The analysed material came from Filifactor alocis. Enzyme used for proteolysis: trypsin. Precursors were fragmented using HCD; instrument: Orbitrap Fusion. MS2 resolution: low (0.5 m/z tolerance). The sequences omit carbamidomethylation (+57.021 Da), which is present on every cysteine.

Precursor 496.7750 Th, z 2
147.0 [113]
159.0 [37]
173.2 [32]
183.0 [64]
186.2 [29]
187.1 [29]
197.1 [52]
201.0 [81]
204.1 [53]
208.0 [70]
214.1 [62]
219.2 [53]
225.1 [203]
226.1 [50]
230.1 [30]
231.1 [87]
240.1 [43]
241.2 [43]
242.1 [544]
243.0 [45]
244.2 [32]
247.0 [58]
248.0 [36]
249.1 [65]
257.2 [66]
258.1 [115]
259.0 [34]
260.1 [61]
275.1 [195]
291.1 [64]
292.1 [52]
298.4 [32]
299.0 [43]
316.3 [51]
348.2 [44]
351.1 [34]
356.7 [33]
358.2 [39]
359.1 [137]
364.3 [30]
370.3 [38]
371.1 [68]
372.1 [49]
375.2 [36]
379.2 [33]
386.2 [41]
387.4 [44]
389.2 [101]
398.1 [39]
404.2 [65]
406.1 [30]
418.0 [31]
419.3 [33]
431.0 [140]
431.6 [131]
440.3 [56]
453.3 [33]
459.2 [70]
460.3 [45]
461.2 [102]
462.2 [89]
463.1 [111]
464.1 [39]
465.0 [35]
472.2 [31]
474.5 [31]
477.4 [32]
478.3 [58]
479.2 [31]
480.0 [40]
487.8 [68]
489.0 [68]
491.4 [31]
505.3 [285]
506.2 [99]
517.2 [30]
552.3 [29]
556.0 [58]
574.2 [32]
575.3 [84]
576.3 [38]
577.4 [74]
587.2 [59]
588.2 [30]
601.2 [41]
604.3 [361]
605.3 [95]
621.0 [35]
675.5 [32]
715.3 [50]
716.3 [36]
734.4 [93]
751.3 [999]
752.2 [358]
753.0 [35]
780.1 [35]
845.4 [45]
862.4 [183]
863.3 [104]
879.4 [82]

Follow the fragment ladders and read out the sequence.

With a charge of 2+, the precursor at m/z 496.7750 amounts to 991.535 Da as a neutral molecule.

The y ions, taken from the C-terminus, build up from water plus a proton (19.018):
y1 147.0: +128.0 = K/Q
y2 275.1: +128.1 = K/Q
y3 404.2: +129.1 = E
y4 505.3: +101.1 = T
y5 604.3: +99.0 = V
y6 751.3: +147.0 = F
y7 879.4: +128.1 = K/Q
Between the last y ion and the whole peptide (MH+): 113.1 = L/I

b-ion series, N-terminus onward, starting at 1.007 (a proton):
b2 242.1: +241.1 = possibly K/Q + L/I (order not shown)
b3 389.2: +147.1 = F

Result: LQFVTEQK, 991.534 Da (calculated). Telling L from I or K from Q takes more than these masses.

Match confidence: 99%
Fragment ions:
147.0	y(1) +K
275.1	y(2) +Q
404.2	y(3) +E
505.3	y(4) +T
604.3	y(5) +V
751.3	y(6) +F
879.4	y(7) +Q
242.1	b(2) +LQ
389.2	b(3) +F
258.1	y(2)-NH3
587.2	y(5)-NH3
734.4	y(6)-NH3
862.4	y(7)-NH3
225.1	b(2)-NH3
371.1	b(3)-H2O
214.1	a(2)
506.2	y(4) 13C
588.2	y(5)-NH3 13C
605.3	y(5) 13C
752.2	y(6) 13C
863.3	y(7)-NH3 13C